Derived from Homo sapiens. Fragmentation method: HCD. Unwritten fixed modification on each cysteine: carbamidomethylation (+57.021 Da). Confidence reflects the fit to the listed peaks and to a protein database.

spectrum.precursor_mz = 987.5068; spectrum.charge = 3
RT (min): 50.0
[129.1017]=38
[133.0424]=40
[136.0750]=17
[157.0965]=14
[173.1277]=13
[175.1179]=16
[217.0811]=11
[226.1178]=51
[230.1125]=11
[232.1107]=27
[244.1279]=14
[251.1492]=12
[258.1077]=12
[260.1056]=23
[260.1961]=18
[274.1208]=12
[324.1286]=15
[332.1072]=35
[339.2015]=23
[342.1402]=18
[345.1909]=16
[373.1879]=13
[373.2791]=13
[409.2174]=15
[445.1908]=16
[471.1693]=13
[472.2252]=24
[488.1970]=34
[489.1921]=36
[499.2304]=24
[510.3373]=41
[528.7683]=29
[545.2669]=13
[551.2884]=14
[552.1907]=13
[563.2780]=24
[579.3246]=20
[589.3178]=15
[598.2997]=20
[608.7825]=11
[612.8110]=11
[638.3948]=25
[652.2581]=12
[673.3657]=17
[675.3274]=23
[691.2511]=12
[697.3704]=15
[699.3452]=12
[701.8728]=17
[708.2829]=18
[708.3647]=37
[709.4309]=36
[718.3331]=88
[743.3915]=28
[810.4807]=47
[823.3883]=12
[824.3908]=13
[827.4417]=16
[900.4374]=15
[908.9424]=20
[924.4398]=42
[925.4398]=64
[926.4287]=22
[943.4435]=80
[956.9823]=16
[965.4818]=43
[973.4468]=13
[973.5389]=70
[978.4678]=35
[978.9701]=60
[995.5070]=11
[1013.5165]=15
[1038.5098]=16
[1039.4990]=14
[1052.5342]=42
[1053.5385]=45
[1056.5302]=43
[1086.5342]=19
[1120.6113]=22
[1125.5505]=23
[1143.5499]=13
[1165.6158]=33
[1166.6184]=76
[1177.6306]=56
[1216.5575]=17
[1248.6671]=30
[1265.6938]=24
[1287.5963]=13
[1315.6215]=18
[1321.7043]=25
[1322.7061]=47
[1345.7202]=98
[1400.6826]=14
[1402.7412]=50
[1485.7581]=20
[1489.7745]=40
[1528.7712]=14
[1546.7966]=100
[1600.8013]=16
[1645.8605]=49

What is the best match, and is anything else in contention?
[+43.0058]-STQEKTPQICVVGSGPAGFYTAQHLLK
Confidence: near certain

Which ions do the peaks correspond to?
- y15, 1546.80
- y12, 1345.72
- b6, 718.33
- b8, 943.44
- y8, 973.54
- b8-H2O, 925.44
- y10, 1177.63
- PQ internal, 226.12
- y13, 1402.74
- y16, 1645.86
- y7, 810.48
- b9, 1056.53
- y4, 510.34
- imm C(cam), 133.04
- y14, 1489.77
- y1-H2O, 129.10
- b4, 489.19
- y6, 709.43
- y11, 1248.67
- b9^2, 528.77
- CV-CO internal, 232.11
- y5, 638.39
- PQIC internal, 499.23
- b8^2, 472.23
- CV internal, 260.11
- PQI internal, 339.20
- y9, 1120.61
- PQICV internal, 598.30
- y2, 260.20
- b3-H2O, 342.14
- b11, 1315.62
- y13^2, 701.87
- b10, 1216.56
- y12^2, 673.37
- imm Y, 136.08
- b9-H2O, 1038.51
- y10^2, 589.32
- PQICVV internal, 697.37
- VGS internal, 244.13
- y15-H2O, 1528.77
- VG internal, 157.10
- b9-NH3, 1039.50
- y3, 373.28
- ICV internal, 373.19
- QE internal, 258.11
- HL internal, 251.15
- IC internal, 274.12
- TQ internal, 230.11
- b10^2, 608.78

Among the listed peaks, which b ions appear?
b4, b6, b8, b9, b10 and b11.

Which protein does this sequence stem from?
NADPH:adrenodoxin oxidoreductase, mitochondrial (FDXR, P22570), residues 33 to 59.

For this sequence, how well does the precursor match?
The error is +4.2 ppm, given a calculated m/z of 987.5027.